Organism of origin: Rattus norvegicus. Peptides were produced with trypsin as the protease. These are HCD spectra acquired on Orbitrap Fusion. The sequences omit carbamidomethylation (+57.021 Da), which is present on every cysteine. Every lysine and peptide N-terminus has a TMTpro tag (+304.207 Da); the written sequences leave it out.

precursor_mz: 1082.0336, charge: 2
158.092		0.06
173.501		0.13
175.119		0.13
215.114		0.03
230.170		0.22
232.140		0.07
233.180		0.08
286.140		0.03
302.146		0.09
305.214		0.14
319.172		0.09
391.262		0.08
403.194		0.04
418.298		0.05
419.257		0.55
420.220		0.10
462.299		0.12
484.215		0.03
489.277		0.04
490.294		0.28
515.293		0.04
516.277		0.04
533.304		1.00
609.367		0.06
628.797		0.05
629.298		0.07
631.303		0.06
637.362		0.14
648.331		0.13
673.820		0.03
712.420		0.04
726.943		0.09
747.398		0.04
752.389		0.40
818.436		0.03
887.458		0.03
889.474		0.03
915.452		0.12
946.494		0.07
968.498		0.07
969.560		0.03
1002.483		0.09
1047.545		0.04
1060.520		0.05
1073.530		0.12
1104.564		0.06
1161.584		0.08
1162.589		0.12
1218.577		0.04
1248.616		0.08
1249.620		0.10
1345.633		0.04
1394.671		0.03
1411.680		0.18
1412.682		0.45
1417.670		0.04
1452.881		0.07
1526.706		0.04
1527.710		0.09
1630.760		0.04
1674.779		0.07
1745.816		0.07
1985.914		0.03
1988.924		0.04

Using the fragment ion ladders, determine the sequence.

Precursor at m/z 1082.0336 and 2+, hence neutral mass 2162.053 Da.

y-ion ladder, read starting at the C-terminus, from H2O plus a proton (19.018):
y1 175.119: +156.101 = R
y2 232.140: +57.021 = G
y3 319.172: +87.032 = S
y4 420.220: +101.048 = T
y5 533.304: +113.084 = L/I
y6 648.331: +115.027 = D
y7 747.398: +99.067 = V
y8 818.436: +71.038 = A
y9 889.474: +71.038 = A
y10 946.494: +57.020 = G
y11 1047.545: +101.051 = T
y12 1104.564: +57.019 = G
y13 1161.584: +57.020 = G
y14 1248.616: +87.032 = S
y15 1411.680: +163.064 = Y
y16 1526.706: +115.026 = D
MH+ exceeds the last y ion by 636.35, corresponding to an unassigned stretch

b ladder, starting at 1.007 for a proton, read from the N-terminus:
b1 419.257: +418.250 = N with the terminal +304.21
b2 490.294: +71.037 = A
b3 637.362: +147.068 = F
b4 752.389: +115.027 = D
b5 915.452: +163.063 = Y
b6 1002.483: +87.031 = S
b? 1345.633: +343.150 = an unassigned stretch
b? 1630.760: +285.127 = possibly E + R

The peptide that matches is NAFDYSGGTGAAVDLTSGR, with a calculated mass of 2162.056 Da. Telling L from I takes more than these masses.

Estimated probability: 99%
Fragment ions: 533.304 -> y5+ | 419.257 -> b1+ | 752.389 -> b4+ | 490.294 -> b2+ | 1411.680 -> y15+ | 305.214 -> tag ion | 637.362 -> b3+ | 175.119 -> y1+ | 648.331 -> y6+ | 915.452 -> b5+ | 1073.530 -> parent-NH3++ | 462.299 -> a2+ | 1162.589 -> y13+ iso1 | 1249.620 -> y14+ iso1 | 420.220 -> y4+ | 302.146 -> y3-NH3+ | 319.172 -> y3+ | 1002.483 -> b6+ | 1161.584 -> y13+ | 1248.616 -> y14+ | 391.262 -> a1+ | 946.494 -> y10+ | 232.140 -> y2+ | 609.367 -> a3+ | 158.092 -> y1-NH3+ | 1104.564 -> y12+ | 631.303 -> y6-NH3+ | 516.277 -> y5-NH3+ | 515.293 -> y5-H2O+ | 1526.706 -> y16+ | 747.398 -> y7+ | 1345.633 -> b11+ | 1047.545 -> y11+ | 1630.760 -> b14+ | 403.194 -> y4-NH3+ | 286.140 -> internal AVD | 215.114 -> y2-NH3+ | 818.436 -> y8+ | 889.474 -> y9+ | 887.458 -> a5+